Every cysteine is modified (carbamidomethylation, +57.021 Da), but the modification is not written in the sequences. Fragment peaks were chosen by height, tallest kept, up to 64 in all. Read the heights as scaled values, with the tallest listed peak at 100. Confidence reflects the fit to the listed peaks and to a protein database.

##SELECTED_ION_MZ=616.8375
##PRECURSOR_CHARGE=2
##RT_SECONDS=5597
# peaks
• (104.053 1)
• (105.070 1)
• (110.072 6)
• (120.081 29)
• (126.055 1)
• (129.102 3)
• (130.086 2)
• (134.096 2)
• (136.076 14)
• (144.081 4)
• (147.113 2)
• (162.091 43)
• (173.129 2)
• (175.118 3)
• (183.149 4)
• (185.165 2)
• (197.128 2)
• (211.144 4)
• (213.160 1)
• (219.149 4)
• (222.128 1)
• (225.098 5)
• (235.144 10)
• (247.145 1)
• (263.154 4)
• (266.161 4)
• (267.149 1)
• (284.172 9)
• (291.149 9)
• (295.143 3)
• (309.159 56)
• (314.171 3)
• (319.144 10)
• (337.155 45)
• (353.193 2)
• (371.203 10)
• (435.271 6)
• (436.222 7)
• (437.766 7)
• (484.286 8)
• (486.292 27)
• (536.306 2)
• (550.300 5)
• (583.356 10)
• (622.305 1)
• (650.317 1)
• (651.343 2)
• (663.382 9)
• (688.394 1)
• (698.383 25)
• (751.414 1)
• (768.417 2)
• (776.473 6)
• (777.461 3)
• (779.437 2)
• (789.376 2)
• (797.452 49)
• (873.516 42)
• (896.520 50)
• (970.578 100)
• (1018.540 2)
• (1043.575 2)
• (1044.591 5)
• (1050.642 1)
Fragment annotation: 110.072 [immonium H], 120.081 [immonium F], 129.102 [y1-18], 130.086 [y1-17], 147.113 [y1], 162.091 [a1], 185.165 [int. VL-28], 213.160 [int. VL], 219.149 [int. FV-28], 225.098 [int. SH], 247.145 [int. FV], 266.161 [y2-18], 267.149 [y2-17], 284.172 [y2], 309.159 [a2], 314.171 [int. VVD], 319.144 [b2-18], 337.155 [b2], 353.193 [y3-18], 371.203 [y3], 436.222 [b3], 484.286 [y4], 583.356 [y5], 650.317 [b5], 698.383 [y6], 779.437 [y7-18], 797.452 [y7], 896.520 [y8]
Sequences that fit:
1. [Acetyl]-FFVVDVLSHK: 0.80
Neutral mass: 1231.660 Da

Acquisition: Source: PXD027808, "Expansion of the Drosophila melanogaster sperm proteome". Species of origin: Drosophila melanogaster. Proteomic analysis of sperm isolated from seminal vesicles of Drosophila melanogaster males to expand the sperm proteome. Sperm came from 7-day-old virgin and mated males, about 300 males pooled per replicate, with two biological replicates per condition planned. Conditions of this sample: strain: w1118; material: sperm from seminal vesicles; time: 7 days old; medium: cornmeal medium. Digestion of the proteins employed trypsin. Note that the instrument was Q Exactive.